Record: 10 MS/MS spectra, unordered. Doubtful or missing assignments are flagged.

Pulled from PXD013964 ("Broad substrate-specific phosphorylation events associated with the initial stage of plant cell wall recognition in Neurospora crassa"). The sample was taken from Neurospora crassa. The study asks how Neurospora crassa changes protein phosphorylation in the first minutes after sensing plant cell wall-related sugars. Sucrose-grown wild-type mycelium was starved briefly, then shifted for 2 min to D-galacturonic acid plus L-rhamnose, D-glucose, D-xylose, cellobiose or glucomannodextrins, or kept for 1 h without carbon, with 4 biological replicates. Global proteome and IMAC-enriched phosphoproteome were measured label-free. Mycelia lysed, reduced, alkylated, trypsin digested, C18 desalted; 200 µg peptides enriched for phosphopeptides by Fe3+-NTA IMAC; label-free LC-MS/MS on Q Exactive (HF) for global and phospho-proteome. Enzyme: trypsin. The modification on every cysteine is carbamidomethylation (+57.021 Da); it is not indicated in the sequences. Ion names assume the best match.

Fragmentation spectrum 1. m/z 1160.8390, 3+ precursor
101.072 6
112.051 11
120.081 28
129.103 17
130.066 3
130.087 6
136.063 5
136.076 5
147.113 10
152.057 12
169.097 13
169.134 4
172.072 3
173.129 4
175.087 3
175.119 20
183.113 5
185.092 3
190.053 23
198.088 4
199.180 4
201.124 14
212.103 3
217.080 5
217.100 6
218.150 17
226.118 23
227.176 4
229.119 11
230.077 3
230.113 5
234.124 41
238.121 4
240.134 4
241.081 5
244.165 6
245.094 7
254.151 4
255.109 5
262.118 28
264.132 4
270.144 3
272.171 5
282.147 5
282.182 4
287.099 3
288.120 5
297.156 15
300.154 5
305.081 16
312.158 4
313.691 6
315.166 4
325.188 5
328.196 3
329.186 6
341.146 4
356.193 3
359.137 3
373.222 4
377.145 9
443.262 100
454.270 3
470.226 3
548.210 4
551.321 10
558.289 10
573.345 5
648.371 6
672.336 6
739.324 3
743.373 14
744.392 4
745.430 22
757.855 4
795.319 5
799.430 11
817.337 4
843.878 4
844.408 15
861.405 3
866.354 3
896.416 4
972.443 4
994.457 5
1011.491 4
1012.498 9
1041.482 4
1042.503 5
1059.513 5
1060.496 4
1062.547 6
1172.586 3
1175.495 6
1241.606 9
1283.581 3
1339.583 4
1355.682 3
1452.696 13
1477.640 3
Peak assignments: y1 +K = 147.113, y2 +A = 218.150, y4 +PQ = 443.262, y5 +D = 558.289, y6 +N = 672.336, y7 +A = 743.373, y8 +T = 844.408, y10 +SQ = 1059.513, y11 +L = 1172.586, y12 +S[Phospho] = 1339.583, y13 +I = 1452.696, b2 +NF = 262.118, b3 +D = 377.145, b5 +NG = 548.210, y1-H2O = 129.103, y1-NH3 = 130.087, y2-NH3 = 201.124, y3-H2O = 328.196, y3-NH3 = 329.186, y10-H2O = 1041.482, y12-H3PO4 = 1241.606, b2-NH3 = 245.094, b3-H2O = 359.137, a2 = 234.124, internal NG = 172.072, internal PS = 185.092, internal QT-H2O = 212.103, internal PQ = 226.118, internal DN = 230.077, internal QT = 230.113, internal DNG = 287.099, internal PQA = 297.156, internal NLS = 315.166, internal DPQ = 341.146, internal QNL = 356.193, immonium Q = 101.072, immonium F = 120.081
Possible sequences:
* NFDNGPSGSNEGHQNLSGQSIS[Phospho]LSQTANDPQAK as its M+1 isotope [about even]
* NFDNGPSGSNEGHQN[Deamidated]LSGQSIS[Phospho]LSQTANDPQAK [less likely]
* NFDNGPSGSN[Deamidated]EGHQNLSGQSIS[Phospho]LSQTANDPQAK [less likely]
* NFDN[Deamidated]GPSGSNEGHQNLSGQSIS[Phospho]LSQTANDPQAK [less likely]
The 1 Da shift has two readings: isotope or deamidation.

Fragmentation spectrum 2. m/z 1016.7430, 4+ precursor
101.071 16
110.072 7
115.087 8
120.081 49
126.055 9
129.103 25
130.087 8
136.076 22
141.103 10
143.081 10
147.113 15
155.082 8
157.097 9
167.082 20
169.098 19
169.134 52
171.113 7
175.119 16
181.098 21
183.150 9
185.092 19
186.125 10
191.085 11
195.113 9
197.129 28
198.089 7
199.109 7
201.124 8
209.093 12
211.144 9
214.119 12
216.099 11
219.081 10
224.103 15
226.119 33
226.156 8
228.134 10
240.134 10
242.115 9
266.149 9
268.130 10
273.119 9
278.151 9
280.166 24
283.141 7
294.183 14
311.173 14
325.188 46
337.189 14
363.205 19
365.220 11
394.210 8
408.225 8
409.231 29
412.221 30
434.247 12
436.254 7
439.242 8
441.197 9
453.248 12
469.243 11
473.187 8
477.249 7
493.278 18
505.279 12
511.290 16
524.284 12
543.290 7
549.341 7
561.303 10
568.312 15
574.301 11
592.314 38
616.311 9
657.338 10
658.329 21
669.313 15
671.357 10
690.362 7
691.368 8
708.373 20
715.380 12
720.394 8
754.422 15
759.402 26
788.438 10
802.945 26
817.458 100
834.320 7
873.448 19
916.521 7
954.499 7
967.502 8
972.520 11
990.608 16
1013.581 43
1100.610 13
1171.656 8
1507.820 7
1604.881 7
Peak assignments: y1 +K = 147.113, y2 +F = 294.183, y3 +A = 365.220, y4 +Q = 493.278, y6 +QV = 720.394, y7 +P = 817.458, y7++ = 409.231, y8 +V = 916.521, y9 +P = 1013.581, y10 +S = 1100.610, y11 +A = 1171.656, y15 = 1507.820, y15++ = 754.422, y16 +P = 1604.881, y16++ = 802.945, b2 +SM = 219.081, y1-H2O = 129.103, y1-NH3 = 130.087, b5-H3PO4 = 473.187, a2 = 191.085, internal AAA = 214.119, internal GPS-H2O = 224.103, internal PAA = 240.134, internal GPS = 242.115, internal PPA = 266.149, internal GQS = 273.119, internal NVP = 311.173, internal PVQ = 325.188, internal PPAA = 337.189, internal PPPA = 363.205, internal PPAAA = 408.225, internal PSLN = 412.221, internal PQVQ = 453.248, internal PPPAAA = 505.279, internal PSLNV = 511.290, internal PQVQA = 524.284, internal PTPPPA = 561.303, internal PQVQAF = 671.357, immonium Q = 101.071, immonium F = 120.081
Possible sequences:
* SMS[Phospho]GQSFDDVFGPSLNVPVQSPTPPPAAASPVPQVQAFK as its M+2 isotope [less likely]
* SMSGQSFDDVFGPSLNVPVQS[Phospho]PTPPPAAASPVPQVQAFK as its M+2 isotope [less likely]
* SMSGQS[Phospho]FDDVFGPSLNVPVQSPTPPPAAASPVPQVQAFK as its M+2 isotope [less likely]
* SMSGQSFDDVFGPS[Phospho]LNVPVQSPTPPPAAASPVPQVQAFK as its M+2 isotope [less likely]
These differ only in where the modification sits.

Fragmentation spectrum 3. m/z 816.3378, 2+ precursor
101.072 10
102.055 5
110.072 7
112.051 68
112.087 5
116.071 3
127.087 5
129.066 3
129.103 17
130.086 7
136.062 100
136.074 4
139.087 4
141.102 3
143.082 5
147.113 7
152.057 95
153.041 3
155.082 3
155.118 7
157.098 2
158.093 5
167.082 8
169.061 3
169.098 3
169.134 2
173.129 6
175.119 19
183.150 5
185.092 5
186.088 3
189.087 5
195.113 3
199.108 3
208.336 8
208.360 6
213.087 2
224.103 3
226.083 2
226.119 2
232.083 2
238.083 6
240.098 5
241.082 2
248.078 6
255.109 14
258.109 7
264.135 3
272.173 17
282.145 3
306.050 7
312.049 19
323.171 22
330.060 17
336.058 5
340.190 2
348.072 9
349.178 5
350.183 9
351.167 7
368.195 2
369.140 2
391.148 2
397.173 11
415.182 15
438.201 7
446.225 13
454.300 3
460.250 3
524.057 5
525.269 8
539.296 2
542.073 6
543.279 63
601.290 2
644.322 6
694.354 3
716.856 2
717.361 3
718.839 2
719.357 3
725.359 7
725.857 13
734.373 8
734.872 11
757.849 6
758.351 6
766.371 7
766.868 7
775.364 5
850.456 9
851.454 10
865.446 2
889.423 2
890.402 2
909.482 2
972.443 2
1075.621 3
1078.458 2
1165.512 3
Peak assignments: y1 +K = 147.113, y3 +SD = 349.178, y4 +P = 446.225, y5 +P = 543.279, y6 +T = 644.322, y7 +M = 775.364, y8 +D = 890.402, y10 +ST = 1078.458, y11 +S = 1165.512, b2 +QG = 186.088, y1-H2O = 129.103, y1-NH3 = 130.086, y5-H2O = 525.269, y7-NH3 = 758.351, b2-NH3 = 169.061, b3-H3PO4 = 255.109, b3-NH3 = 336.058, b4-H3PO4 = 368.195, a1 = 101.072, a2 = 158.093
Possible sequences:
* QGS[Phospho]ISSTDMTPPSDK as its M+1 isotope [highly likely]
* QGSIS[Phospho]STDMTPPSDK as its M+1 isotope [less likely]
These differ only in where the modification sits.

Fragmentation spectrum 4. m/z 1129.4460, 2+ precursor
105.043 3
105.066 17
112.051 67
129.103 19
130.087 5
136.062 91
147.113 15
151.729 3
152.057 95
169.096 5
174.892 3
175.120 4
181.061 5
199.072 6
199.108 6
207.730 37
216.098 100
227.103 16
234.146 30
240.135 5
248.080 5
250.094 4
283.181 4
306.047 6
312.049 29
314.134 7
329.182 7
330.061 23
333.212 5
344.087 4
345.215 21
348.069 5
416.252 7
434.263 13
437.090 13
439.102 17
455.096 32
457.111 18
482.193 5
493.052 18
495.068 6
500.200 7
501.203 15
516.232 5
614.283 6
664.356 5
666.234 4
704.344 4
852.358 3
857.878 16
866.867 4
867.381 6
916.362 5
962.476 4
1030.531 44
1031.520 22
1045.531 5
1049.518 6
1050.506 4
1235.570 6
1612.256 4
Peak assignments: y1 +K = 147.113, y2 +S = 234.146, y3 +V = 333.212, y4 +T = 434.263, y6 +TE = 664.356, b2 +SQ = 216.098, b3 +I = 329.182, y1-H2O = 129.103, y1-NH3 = 130.087, y4-H2O = 416.252, y10-H3PO4 = 962.476, y11-H3PO4 = 1049.518, y13-H3PO4 = 1235.570, b2-NH3 = 199.072
Possible sequences:
* SQIPES[Phospho]SDGESSAS[Phospho]ATETVSK as its M+1 isotope [less likely]
* SQIPESS[Phospho]DGESSAS[Phospho]ATETVSK as its M+1 isotope [less likely]
* SQIPES[Phospho]SDGESS[Phospho]ASATETVSK as its M+1 isotope [less likely]
* SQIPESS[Phospho]DGESS[Phospho]ASATETVSK as its M+1 isotope [less likely]
These differ only in where the modification sits.

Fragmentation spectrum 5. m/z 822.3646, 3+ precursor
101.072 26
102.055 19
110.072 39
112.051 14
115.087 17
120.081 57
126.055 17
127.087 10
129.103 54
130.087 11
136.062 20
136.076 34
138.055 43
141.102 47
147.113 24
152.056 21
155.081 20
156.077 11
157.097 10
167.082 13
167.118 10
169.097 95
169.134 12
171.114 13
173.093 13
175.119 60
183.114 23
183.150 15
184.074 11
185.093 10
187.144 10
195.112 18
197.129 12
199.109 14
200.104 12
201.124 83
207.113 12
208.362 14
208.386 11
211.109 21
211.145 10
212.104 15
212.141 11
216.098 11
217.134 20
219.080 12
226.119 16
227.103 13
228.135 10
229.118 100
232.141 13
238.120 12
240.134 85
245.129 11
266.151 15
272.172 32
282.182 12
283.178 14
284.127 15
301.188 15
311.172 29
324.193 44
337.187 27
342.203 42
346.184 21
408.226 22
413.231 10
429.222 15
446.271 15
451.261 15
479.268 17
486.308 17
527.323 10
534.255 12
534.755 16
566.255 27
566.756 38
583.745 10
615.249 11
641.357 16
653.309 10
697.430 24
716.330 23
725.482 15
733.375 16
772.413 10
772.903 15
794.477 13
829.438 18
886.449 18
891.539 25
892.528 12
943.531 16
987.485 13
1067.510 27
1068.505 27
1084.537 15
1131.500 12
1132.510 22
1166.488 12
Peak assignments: y1 +R = 175.119, y3 +TH = 413.231, y3++ = 207.113, y6 +SSE = 716.330, y8 +GL = 886.449, y9 +T = 987.485, y10 +P = 1084.537, b2 +AM[Oxidation] = 219.080, y10-NH3 = 1067.510, y10-NH3++ = 534.255, y14-H3PO4++ = 733.375, b2-CH4SO = 155.081, b3-CH4SO = 212.104, immonium Q = 101.072, immonium E = 102.055, immonium H = 110.072, y10-NH3++ 13C = 534.755, y10-NH3 13C = 1068.505
Possible sequences:
* AM[Oxidation]GSNQAHSGQLT[Phospho]PTGLSSETHR as its M+2 isotope [less likely]

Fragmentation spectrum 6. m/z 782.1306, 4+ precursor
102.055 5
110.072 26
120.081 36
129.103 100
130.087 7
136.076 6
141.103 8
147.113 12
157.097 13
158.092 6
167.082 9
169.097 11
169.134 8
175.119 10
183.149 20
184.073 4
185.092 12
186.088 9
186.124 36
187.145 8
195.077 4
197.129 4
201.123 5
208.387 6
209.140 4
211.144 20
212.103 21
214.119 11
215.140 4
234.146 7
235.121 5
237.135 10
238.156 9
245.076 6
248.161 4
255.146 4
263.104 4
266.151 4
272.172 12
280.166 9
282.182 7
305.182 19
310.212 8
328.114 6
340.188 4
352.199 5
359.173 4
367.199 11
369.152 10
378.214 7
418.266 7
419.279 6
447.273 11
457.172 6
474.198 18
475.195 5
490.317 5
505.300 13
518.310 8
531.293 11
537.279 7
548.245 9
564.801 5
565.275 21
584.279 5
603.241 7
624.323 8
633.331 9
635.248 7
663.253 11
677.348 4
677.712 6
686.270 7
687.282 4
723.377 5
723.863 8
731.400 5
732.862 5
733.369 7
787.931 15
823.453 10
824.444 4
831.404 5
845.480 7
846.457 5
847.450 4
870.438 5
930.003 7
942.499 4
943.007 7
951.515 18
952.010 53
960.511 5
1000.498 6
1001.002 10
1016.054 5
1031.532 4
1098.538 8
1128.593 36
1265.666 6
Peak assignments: y1 +K = 147.113, y2 +T = 248.161, y3 +G = 305.182, y4 +I = 418.266, y5 +S = 505.300, y9 = 845.480, y10 +D = 960.511, y11 +A = 1031.532, y12 +P = 1128.593, y12++ = 564.801, y13 +H = 1265.666, y13++ = 633.331, y16++ +PIV = 787.931, y17++ +A = 823.453, b2 +NA = 186.088, b6 = 663.253, y1-H2O = 129.103, y1-NH3 = 130.087, y4-NH3++ = 201.123, y10-H2O = 942.499, y13-H2O++ = 624.323, b4-H3PO4 = 369.152, b6-H3PO4 = 565.275, a2 = 158.092, internal IAP = 282.182, internal PIV = 310.212, internal PNF = 359.173, internal PIVH = 447.273, internal PNFD = 474.198, internal PNFDE = 603.241, immonium E = 102.055, immonium H = 110.072, immonium F = 120.081
Possible sequences:
* NANS[Phospho]PVPNFDETIAPIVHPADSGPVSIGTK as its M+1 isotope [highly likely]

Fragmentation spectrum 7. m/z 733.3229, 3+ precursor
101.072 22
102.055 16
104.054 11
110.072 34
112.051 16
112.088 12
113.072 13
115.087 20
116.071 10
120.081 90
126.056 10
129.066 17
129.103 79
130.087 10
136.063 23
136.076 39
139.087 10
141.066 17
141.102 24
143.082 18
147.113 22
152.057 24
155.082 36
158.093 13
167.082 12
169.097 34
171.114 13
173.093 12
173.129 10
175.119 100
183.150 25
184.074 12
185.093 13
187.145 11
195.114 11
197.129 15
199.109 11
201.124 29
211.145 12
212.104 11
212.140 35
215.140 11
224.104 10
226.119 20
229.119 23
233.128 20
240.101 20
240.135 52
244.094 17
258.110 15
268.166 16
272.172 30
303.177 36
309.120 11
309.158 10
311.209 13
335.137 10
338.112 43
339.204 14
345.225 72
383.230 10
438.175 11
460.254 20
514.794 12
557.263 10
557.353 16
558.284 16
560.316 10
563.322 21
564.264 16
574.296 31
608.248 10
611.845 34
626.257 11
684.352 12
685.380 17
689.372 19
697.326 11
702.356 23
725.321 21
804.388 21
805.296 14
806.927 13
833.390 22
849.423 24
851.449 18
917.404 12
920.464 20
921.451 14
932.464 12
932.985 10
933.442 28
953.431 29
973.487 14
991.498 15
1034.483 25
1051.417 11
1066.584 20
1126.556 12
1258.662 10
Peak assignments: y1 +R = 175.119, y2 +Q = 303.177, y4++ +QW = 309.158, y6 +SE = 833.390, y7 +V = 932.464, y9 +GH = 1126.556, y11++ +LQ = 684.352, y1-NH3 = 158.093, b2-NH3 = 240.101, a1 = 101.072, immonium E = 102.055, immonium H = 110.072, immonium R-NH3 = 112.088, immonium Y = 136.076
Possible sequences:
* QQSADGY[Phospho]LQGHVSEQWQR as its M+1 isotope [less likely]
* QQS[Phospho]ADGYLQGHVSEQWQR as its M+1 isotope [less likely]
These differ only in where the modification sits.

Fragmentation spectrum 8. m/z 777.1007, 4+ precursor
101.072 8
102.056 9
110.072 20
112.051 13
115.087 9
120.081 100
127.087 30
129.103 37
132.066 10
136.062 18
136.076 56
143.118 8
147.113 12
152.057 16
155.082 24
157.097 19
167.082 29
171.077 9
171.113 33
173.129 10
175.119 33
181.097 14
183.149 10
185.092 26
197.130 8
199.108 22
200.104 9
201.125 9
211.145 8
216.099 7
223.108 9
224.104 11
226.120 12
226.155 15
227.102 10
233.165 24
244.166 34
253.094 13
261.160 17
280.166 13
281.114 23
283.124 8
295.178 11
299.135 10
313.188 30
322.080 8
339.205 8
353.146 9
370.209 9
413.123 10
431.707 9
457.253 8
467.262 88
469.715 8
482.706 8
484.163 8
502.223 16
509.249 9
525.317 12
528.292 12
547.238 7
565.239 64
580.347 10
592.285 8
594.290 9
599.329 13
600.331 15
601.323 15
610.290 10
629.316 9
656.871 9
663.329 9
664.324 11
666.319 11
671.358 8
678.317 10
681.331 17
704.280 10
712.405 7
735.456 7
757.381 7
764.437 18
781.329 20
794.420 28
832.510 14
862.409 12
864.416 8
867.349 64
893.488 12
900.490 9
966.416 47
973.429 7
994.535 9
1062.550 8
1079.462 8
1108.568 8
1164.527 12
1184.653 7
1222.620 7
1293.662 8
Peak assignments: y1 +K = 147.113, y2 +P = 244.166, y5 +PGS[Phospho] = 565.239, y5++ = 283.124, y6 +I = 678.317, y8 +PS = 862.409, y8++ = 431.707, b7 = 867.349, b8 +V = 966.416, b10 +PT = 1164.527, y1-H2O = 129.103, y2-H2O = 226.155, y3-H3PO4 = 313.188, y3-H3PO4++ = 157.097, y4-H3PO4 = 370.209, y5-H3PO4 = 467.262, y6-H3PO4 = 580.347, y8-H3PO4 = 764.437, y11-H3PO4 = 1062.550, a2 = 223.108, internal PSN = 299.135, internal PGS[Phospho] = 322.080, internal CHD = 413.123, internal ACHD = 484.163, internal DTRE = 502.223, immonium E = 102.056, immonium H = 110.072, immonium Y = 136.076
Possible sequences:
* YSDTREDVPTPSLACHDPSNPSIPGS[Phospho]PK as its M+1 isotope [highly likely]

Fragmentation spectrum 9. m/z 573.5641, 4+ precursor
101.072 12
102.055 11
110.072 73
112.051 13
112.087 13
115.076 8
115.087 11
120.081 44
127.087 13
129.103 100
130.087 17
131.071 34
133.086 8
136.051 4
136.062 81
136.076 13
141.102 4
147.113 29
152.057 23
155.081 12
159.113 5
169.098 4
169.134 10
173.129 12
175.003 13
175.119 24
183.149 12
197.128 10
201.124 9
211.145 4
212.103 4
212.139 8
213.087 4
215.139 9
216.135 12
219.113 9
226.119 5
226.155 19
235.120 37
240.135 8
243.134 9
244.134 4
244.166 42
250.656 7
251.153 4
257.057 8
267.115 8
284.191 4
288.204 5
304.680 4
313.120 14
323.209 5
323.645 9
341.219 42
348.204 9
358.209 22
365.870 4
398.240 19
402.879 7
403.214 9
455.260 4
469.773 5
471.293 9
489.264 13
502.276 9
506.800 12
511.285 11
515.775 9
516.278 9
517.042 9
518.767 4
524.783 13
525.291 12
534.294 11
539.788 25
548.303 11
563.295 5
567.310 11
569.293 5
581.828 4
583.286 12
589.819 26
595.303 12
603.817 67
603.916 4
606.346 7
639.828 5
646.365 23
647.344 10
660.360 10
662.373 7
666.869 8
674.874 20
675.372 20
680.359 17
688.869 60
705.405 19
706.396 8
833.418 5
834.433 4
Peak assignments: y1 +K = 147.113, y3 +PN = 358.209, y4 +L = 471.293, y5++ +H = 304.680, y6 +P = 705.405, y9++ +PPI = 506.800, b8++ = 518.767, b9++ +E = 583.286, b10++ +L = 639.828, y1-H2O = 129.103, y1-NH3 = 130.087, b8-H3PO4++ = 469.773, b9-H3PO4++ = 534.294, immonium Q = 101.072, immonium E = 102.055, immonium H = 110.072, immonium R-NH3 = 112.087
Possible sequences:
* RKQSIT[Phospho]ELELPPIPHLPNK as its M+1 isotope [about even]
* RKQS[Phospho]ITELELPPIPHLPNK as its M+1 isotope [less likely]
These differ only in where the modification sits.

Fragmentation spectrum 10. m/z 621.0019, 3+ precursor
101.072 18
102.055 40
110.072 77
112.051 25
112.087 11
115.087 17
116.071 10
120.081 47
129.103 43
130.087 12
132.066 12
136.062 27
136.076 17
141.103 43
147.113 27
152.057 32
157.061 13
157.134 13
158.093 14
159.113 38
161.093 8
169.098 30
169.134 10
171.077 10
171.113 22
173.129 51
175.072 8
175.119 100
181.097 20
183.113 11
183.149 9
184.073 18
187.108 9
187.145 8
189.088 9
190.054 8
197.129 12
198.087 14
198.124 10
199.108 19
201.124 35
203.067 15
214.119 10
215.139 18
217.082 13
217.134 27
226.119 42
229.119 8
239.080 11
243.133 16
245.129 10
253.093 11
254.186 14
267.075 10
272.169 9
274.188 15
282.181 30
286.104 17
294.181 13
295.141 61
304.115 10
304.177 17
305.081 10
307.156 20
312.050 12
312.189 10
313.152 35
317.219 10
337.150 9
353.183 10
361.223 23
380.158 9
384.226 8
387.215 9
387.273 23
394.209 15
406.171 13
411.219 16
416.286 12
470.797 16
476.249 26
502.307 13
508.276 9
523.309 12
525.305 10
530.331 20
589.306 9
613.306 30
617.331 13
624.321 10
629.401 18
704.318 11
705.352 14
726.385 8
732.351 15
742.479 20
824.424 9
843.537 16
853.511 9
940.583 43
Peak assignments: none made
Possible sequences: no peptide assigned